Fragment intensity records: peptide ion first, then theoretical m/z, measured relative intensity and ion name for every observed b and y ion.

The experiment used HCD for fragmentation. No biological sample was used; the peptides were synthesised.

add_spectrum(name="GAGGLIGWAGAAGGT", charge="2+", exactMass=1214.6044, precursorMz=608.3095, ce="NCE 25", msms=[(120.07,50,"y_1"),(177.09,24,"y_2"),(186.09,5,"b_3"),(234.11,7,"y_3"),(243.11,20,"b_4"),(305.15,17,"y_4"),(356.19,100,"b_5"),(376.18,11,"y_5"),(433.20,23,"y_6"),(469.28,79,"b_6"),(504.24,81,"y_7"),(526.30,13,"b_7"),(690.32,7,"y_8"),(712.38,40,"b_8"),(747.34,58,"y_9"),(783.41,16,"b_9"),(860.43,21,"y_10"),(911.47,16,"b_11"),(982.51,18,"b_12"),(1039.53,9,"b_13"),(1096.55,11,"b_14")])

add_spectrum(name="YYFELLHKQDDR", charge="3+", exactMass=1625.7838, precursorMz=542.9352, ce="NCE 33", msms=[(175.12,20,"y_1"),(290.15,34,"y_2"),(327.13,13,"b_2"),(331.17,1,"y_5^2"),(399.70,18,"y_6^2"),(405.17,4,"y_3"),(456.24,11,"y_7^2"),(512.78,19,"y_8^2"),(533.23,13,"y_4"),(577.30,19,"y_9^2"),(650.84,100,"y_10^2"),(661.33,22,"y_5"),(732.37,33,"y_11^2"),(798.39,27,"y_6"),(911.47,9,"y_7"),(1024.55,4,"y_8"),(1153.60,2,"y_9")])

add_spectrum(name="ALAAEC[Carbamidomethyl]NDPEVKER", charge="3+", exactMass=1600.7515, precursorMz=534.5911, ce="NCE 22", msms=[(185.13,27,"b_2"),(256.17,10,"b_3"),(327.20,3,"b_4"),(379.21,10,"y_6^2"),(456.25,1,"b_5"),(493.75,2,"y_8^2"),(573.76,11,"y_9^2"),(638.29,18,"y_10^2"),(673.80,32,"y_11^2"),(709.32,100,"y_12^2"),(757.42,3,"y_6"),(765.86,1,"y_13^2"),(845.35,1,"b_8")])

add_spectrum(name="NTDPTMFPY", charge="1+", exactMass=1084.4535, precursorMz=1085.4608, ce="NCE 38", msms=[(182.08,4,"y_1"),(216.10,71,"b_2"),(279.13,100,"y_2"),(331.12,30,"b_3"),(426.20,15,"y_3"),(428.18,8,"b_4"),(529.23,10,"b_5"),(660.27,5,"b_6")])

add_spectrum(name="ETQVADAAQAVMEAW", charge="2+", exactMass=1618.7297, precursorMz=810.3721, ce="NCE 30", msms=[(205.10,100,"y_1"),(231.10,2,"b_2"),(276.13,83,"y_2"),(359.16,31,"b_3"),(405.18,8,"y_3"),(458.22,25,"b_4"),(529.26,16,"b_5"),(536.22,16,"y_4"),(635.29,3,"y_5"),(644.29,10,"b_6"),(715.33,18,"b_7"),(786.36,21,"b_8"),(914.42,16,"b_9"),(985.46,48,"b_10"),(1084.53,21,"b_11")])

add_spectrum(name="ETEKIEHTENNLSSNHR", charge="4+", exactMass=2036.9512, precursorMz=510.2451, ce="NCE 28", msms=[(175.12,8,"y_1"),(213.61,1,"y_3^2"),(231.10,4,"b_2"),(257.13,8,"y_4^2"),(300.65,9,"y_5^2"),(312.18,7,"y_2"),(357.19,5,"y_6^2"),(426.22,20,"y_3"),(434.21,2,"b_7^2"),(436.87,4,"y_11^3"),(471.23,5,"y_8^2"),(488.24,5,"b_4"),(509.24,2,"b_13^3"),(513.25,59,"y_4"),(517.58,2,"y_13^3"),(535.75,5,"y_9^2"),(549.26,4,"b_9^2"),(560.28,6,"y_14^3"),(586.28,9,"y_10^2"),(600.28,100,"y_5"),(603.29,8,"y_15^3"),(606.28,19,"b_10^2"),(636.98,5,"y_16^3"),(654.81,51,"y_11^2"),(663.30,66,"b_11^2"),(713.37,5,"y_6"),(719.84,6,"b_12^2")])

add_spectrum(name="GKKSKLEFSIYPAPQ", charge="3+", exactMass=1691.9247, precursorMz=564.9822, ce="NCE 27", msms=[(147.08,14,"y_1"),(186.12,2,"b_2"),(244.13,100,"y_2"),(315.17,1,"y_3"),(412.22,2,"y_4"),(559.83,5,"b_10^2"),(641.36,21,"b_11^2"),(689.89,8,"b_12^2"),(725.41,43,"b_13^2"),(773.94,2,"b_14^2"),(1118.66,3,"b_10"),(1281.72,3,"b_11")])